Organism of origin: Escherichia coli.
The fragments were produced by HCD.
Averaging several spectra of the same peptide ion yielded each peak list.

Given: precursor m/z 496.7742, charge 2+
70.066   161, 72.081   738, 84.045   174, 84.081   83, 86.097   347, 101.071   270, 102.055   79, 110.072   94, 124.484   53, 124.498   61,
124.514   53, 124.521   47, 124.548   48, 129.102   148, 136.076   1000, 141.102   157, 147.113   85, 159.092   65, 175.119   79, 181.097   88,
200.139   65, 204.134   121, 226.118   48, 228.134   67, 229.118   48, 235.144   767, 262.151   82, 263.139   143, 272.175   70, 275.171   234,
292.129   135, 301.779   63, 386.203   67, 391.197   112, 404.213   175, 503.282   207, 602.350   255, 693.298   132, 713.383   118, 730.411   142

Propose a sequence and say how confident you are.
  VYQVVEAGK - near certain

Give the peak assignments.
72.081 = imm(V), 84.045 = imm(E-H2O), 84.081 = imm(K-NH3), 101.071 = imm(Q), 102.055 = imm(E), 129.102 = y1-H2O, 136.076 = imm(Y), 147.113 = y1, 200.139 = internal-QV-CO, 204.134 = y2, 228.134 = internal-QV, 229.118 = internal-VE, 235.144 = a2, 263.139 = b2, 275.171 = y3, 292.129 = internal-YQ, 386.203 = y4-H2O, 391.197 = b3, 404.213 = y4, 503.282 = y5, 602.350 = y6, 713.383 = y7-NH3, 730.411 = y7

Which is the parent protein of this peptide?
FKBP-type peptidyl-prolyl cis-trans isomerase FkpA (fkpA, P45523), residues 149 to 157.